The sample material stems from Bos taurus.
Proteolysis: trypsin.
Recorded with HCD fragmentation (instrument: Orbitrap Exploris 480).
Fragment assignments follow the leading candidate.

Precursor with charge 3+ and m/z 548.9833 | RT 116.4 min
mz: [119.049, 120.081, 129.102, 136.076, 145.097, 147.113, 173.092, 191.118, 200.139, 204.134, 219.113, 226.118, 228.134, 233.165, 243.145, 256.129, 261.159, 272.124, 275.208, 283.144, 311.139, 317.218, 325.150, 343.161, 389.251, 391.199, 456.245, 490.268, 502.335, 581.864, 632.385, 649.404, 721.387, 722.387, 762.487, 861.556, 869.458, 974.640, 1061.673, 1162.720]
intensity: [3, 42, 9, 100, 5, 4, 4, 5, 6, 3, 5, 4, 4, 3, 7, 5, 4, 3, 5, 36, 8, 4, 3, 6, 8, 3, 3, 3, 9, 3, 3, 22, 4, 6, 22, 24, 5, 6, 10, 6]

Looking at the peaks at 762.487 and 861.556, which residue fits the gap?
The separation is 99.069, consistent with valine (V) at residue mass 99.068.

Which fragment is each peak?
147.113 -> y1 +K, 275.208 -> y2 +K, 389.251 -> y3 +N, 502.335 -> y4 +L, 649.404 -> y5 +F, 762.487 -> y6 +L, 861.556 -> y7 +V, 974.640 -> y8 +I, 1061.673 -> y9 +S, 1162.720 -> y10 +T, 581.864 -> y10^2, 632.385 -> y11^2 +T, 311.139 -> b2 +YF, 129.102 -> y1-H2O, 283.144 -> a2, 145.097 -> int(AT-CO), 173.092 -> int(AT), 191.118 -> int(FA-CO), 200.139 -> int(LN-CO), 219.113 -> int(FA), 228.134 -> int(LN), 233.165 -> int(LF-CO), 243.145 -> int(NK), 261.159 -> int(LF), 120.081 -> F immonium, 136.076 -> Y immonium

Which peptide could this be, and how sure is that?
YFATTSIVLFLNKK [very high]